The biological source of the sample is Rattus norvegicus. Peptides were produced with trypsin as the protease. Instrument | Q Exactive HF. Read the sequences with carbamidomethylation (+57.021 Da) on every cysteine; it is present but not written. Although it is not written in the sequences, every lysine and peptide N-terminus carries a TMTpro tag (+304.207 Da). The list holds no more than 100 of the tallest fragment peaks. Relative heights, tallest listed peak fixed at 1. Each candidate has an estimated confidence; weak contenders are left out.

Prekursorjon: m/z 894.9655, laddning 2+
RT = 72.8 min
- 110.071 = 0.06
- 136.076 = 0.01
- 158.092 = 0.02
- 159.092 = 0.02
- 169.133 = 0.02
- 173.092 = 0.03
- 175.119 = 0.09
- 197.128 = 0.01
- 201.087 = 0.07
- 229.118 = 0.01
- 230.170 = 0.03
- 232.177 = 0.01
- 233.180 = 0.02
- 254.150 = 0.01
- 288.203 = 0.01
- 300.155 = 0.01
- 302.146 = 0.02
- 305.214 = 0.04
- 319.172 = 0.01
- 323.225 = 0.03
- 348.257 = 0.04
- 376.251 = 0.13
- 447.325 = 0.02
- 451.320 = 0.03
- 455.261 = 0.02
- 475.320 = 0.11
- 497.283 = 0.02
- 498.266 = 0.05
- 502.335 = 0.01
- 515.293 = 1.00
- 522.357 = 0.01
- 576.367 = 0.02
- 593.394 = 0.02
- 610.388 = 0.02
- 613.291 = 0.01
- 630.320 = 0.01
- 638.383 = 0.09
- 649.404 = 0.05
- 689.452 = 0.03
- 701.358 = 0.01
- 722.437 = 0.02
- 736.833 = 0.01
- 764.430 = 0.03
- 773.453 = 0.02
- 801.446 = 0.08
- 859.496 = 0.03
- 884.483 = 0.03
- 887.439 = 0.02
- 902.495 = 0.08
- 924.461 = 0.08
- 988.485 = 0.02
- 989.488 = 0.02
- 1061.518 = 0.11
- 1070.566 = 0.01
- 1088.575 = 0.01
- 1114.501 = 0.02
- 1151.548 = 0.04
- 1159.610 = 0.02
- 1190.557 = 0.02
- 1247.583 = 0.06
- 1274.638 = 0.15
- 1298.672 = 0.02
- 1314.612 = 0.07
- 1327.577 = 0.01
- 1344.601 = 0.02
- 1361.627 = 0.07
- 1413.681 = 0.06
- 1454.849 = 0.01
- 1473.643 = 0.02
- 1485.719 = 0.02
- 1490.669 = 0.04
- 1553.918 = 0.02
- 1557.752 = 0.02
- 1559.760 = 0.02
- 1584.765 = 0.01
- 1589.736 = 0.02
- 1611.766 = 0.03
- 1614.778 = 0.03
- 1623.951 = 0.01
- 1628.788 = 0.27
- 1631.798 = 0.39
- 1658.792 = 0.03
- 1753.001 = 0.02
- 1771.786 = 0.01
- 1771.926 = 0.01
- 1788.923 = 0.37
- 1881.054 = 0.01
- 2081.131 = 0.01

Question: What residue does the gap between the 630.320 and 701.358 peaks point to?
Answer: The interval measures 71.038 and matches alanine (A), residue mass 71.037.

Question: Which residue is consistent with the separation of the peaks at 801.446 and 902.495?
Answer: Difference 101.049, in line with threonine (T) (residue mass 101.048).

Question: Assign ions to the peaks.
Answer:
- 175.12: y1
- 319.17: y3
- 515.29: y5
- 630.32: y6
- 701.36: y7
- 887.44: y8
- 988.49: y9
- 1151.55: y10
- 1314.61: y11
- 1413.68: y12
- 376.25: b1
- 475.32: b2
- 638.38: b3
- 801.45: b4
- 902.50: b5
- 1088.58: b6
- 1159.61: b7
- 1274.64: b8
- 158.09: y1-17
- 302.15: y3-17
- 497.28: y5-18
- 498.27: y5-17
- 613.29: y6-17
- 884.48: b5-18
- 1070.57: b6-18
- 348.26: a1
- 447.33: a2
- 610.39: a3
- 773.45: a4
- 1788.92: p
- 169.13: internal PV-28
- 197.13: internal PV
- 254.15: internal PVG
- 136.08: imm Y
- 159.09: imm W
- 305.21: intact tag
- 989.49: y9 isotope

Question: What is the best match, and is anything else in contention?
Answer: AVYYTWADPVGSR - 99%